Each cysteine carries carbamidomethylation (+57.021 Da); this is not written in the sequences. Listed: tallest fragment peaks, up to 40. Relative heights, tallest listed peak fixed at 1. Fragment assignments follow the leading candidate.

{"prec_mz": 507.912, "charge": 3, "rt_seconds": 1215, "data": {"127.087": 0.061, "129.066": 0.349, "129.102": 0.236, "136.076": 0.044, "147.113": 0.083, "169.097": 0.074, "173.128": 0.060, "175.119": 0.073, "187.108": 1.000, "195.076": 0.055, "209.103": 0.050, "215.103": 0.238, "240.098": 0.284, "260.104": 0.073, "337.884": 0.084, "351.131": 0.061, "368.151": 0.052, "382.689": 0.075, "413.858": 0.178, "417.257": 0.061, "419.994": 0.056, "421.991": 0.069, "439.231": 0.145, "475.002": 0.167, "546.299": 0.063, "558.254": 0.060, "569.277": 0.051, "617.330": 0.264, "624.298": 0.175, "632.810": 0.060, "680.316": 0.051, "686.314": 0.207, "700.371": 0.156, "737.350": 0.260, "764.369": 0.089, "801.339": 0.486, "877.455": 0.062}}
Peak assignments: {"y1-H2O": 129.102, "y1": 147.113, "b2-H2O": 240.098, "y6^2": 382.689, "y3": 417.257, "y7^2": 439.231, "y4": 546.299, "y5": 617.330, "y10-NH3^2": 624.298, "y10^2": 632.810, "y6-CH4SO": 700.371, "y6": 764.369, "y7": 877.455}
Proposed sequence: EQQCVIM(ox)AENRK (confidence 0.99)
Chemical formula: C60H104N20O22S2 | Bond coverage: 7 of 11 | Observed mass: 1520.714 Da

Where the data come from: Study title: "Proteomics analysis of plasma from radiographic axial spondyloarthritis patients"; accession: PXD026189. Sample species: Homo sapiens. Recorded for this sample: material: depleted plasma; time: baseline; treatment: none (pre-treatment); clinical group: axial spondyloarthritis, responder. The protease here was trypsin. Instrument: Q Exactive HF.